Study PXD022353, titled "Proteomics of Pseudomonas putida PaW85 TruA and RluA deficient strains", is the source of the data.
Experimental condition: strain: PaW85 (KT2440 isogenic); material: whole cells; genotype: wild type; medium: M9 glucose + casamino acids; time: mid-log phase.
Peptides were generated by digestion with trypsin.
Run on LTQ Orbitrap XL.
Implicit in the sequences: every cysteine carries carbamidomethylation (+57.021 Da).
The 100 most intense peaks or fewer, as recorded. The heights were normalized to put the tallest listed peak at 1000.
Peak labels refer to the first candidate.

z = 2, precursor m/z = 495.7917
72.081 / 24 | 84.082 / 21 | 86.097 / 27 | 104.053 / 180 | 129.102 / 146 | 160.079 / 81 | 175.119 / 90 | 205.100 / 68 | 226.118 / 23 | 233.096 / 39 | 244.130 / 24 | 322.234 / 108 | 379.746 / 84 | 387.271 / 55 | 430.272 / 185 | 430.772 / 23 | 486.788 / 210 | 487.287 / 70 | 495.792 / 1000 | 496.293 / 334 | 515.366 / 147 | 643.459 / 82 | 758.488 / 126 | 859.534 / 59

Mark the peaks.
- 175.119: y1 +R
- 387.271: y3 +VI
- 515.366: y4 +K
- 643.459: y5 +K
- 322.234: y5(2+)
- 758.488: y6 +D
- 379.746: y6(2+)
- 859.534: y7 +T
- 430.272: y7(2+)
- 233.096: b2 +MT
- 205.100: a2
- 486.788: precursor-18(2+)
- 495.792: precursor(2+)
- 244.130: internal DK
- 72.081: V immonium
- 84.082: K-17 immonium
- 86.097: L/I immonium
- 104.053: M immonium
- 430.772: y7(2+) M+1
- 487.287: precursor-18(2+) M+1
- 496.293: precursor(2+) M+1

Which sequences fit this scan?
MTDKKVIR
How sure: 99%

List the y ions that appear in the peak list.
y1, y3, y4, y5, y6 and y7.

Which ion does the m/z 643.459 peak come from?
The annotation at m/z 643.459 is y5, which stands for the last 5 residues (KKVIR), charge 1+.

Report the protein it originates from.
Large ribosomal subunit protein uL18 (rplR, Q88QL9), residues 1 to 8.